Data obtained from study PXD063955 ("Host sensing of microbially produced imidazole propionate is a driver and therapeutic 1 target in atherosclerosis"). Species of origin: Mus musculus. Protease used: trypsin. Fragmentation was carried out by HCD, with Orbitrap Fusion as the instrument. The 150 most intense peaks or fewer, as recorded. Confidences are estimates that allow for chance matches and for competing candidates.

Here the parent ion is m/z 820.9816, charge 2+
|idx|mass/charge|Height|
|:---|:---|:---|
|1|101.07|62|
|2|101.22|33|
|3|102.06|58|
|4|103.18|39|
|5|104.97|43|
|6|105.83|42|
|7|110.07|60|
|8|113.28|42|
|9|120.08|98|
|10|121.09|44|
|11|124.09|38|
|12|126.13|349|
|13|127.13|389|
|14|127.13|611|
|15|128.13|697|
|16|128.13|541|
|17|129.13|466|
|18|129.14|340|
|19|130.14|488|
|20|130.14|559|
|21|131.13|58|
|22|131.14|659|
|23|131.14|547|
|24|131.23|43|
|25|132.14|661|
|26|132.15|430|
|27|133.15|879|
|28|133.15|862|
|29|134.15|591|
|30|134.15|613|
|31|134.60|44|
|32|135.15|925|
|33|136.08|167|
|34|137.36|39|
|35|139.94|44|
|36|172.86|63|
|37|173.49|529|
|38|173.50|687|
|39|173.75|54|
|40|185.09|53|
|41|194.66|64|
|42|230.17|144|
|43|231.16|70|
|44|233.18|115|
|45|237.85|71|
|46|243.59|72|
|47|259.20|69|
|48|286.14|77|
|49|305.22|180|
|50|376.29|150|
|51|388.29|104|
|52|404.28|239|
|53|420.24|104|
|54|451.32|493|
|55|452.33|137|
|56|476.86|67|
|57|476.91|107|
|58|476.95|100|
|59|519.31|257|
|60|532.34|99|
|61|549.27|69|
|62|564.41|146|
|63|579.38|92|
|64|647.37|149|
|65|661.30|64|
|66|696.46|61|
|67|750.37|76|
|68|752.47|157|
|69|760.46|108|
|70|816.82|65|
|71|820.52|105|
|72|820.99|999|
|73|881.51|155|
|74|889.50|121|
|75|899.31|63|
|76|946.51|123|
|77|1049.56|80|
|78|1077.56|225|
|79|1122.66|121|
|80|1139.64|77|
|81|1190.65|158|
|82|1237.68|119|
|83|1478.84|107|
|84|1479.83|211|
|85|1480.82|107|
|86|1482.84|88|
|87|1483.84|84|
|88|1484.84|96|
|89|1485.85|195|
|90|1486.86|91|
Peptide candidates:
  (+304.21)-VDQLEGMLK(+304.21) 99%
Mods: a TMTpro tag on the N-terminus and a TMTpro tag on K9
Theoretical neutral mass: 1639.9464 Da
Intensity explained: 75%
Cleavages seen: 8 of 8
Taxon: Mus musculus
Neutral mass: 1639.949 Da
Peak annotations:
451.32	y1
564.41	y2
752.47	y4
881.51	y5
1122.66	y7
1237.68	y8
404.28	b1
519.31	b2
647.37	b3
760.46	b4
889.50	b5
946.51	b6
1077.56	b7
1190.65	b8
376.29	a1
1049.56	a7
820.99	parent++
101.07	imm Q
102.06	imm E
305.22	whole tag
126.13	reporter
127.13	reporter
127.13	reporter
128.13	reporter
128.13	reporter
129.13	reporter
129.14	reporter
130.14	reporter
130.14	reporter
131.13	reporter
131.14	reporter
131.14	reporter
132.14	reporter
132.15	reporter
133.15	reporter
133.15	reporter
134.15	reporter
134.15	reporter
135.15	reporter
452.33	y1 iso1